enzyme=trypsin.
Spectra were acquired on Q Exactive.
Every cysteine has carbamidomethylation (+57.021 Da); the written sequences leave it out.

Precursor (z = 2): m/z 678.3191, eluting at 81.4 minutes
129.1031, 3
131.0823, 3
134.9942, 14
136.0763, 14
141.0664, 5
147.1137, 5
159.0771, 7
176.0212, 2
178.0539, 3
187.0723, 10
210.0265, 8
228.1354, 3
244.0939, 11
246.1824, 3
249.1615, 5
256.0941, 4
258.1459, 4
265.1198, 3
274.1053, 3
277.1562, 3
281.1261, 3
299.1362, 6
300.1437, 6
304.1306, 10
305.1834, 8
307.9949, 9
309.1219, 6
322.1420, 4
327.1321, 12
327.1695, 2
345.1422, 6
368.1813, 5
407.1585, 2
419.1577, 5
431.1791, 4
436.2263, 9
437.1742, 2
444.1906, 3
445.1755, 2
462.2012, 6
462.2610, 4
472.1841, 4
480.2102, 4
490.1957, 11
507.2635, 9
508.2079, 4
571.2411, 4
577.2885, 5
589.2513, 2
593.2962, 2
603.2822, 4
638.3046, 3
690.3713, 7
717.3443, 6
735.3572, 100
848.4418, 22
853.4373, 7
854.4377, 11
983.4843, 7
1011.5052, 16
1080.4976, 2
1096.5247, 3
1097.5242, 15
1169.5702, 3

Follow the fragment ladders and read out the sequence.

Precursor at m/z 678.3191 and 2+, hence neutral mass 1354.624 Da.

From a start of water plus a proton (19.018), the y ions read from the C-terminal end:
y1 147.1137: +128.0959 = K
y3 305.1834: +158.0697 = possibly A + S, or G + T (order not shown)
y4 436.2263: +131.0429 = M
y5 507.2635: +71.0372 = A
y6 638.3046: +131.0411 = M
y7 735.3572: +97.0526 = P
y8 848.4418: +113.0846 = L/I
y9 1011.5052: +163.0634 = Y
y11 1169.5702: +158.0650 = possibly A + S, or G + T (order not shown)
MH+ minus the last y ion: 186.06 = possibly W, or A + D, or E + G (order not shown)

The b-ion series, read from the N-terminus, with a start of 1.007 (one proton):
b ion 187.0723: +186.0650 = possibly W, or A + D, or E + G (order not shown)
b ion 244.0939: +57.0216 = G
b ion 345.1422: +101.0483 = T
b ion 508.2079: +163.0657 = Y

Reading, N- to C-terminus: (186.0650 Da)GTYLPMAM(158.0697 Da)K (unresolved stretches are given as masses). L = Leu or Ile.

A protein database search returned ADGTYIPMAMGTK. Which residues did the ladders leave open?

AD weighs 186.064, for the gap of 186.0650.
GT weighs 158.069, for the gap of 158.0697.
The peptide's calculated mass is 1354.626 Da.

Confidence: confident, 99%
Ions assigned: 129.1031 [y1-H2O], 136.0763 [immonium Y], 147.1137 [y1], 159.0771 [a2], 187.0723 [b2], 244.0939 [b3], 249.1615 [internal YI-CO], 256.0941 [internal DGT-H2O], 265.1198 [internal TY], 274.1053 [internal DGT], 277.1562 [internal YI], 304.1306 [internal GTY-H2O], 305.1834 [y3], 322.1420 [internal GTY], 327.1321 [b4-H2O], 345.1422 [b4], 368.1813 [y7²⁺], 431.1791 [internal PMAM], 436.2263 [y4], 480.2102 [a5], 490.1957 [b5-H2O], 507.2635 [y5], 508.2079 [b5], 589.2513 [internal PMAMGT], 603.2822 [b6-H2O], 638.3046 [y6], 717.3443 [y7-H2O], 735.3572 [y7], 848.4418 [y8], 1011.5052 [y9], 1169.5702 [y11]
Likely also present: SGINEYIDSEVK (2+, m/z 677.33): 246.1824 [y2], 258.1459 [b3], 462.2610 [y4], 577.2885 [y5], 690.3713 [y6], 853.4373 [y7], 1096.5247 [y9]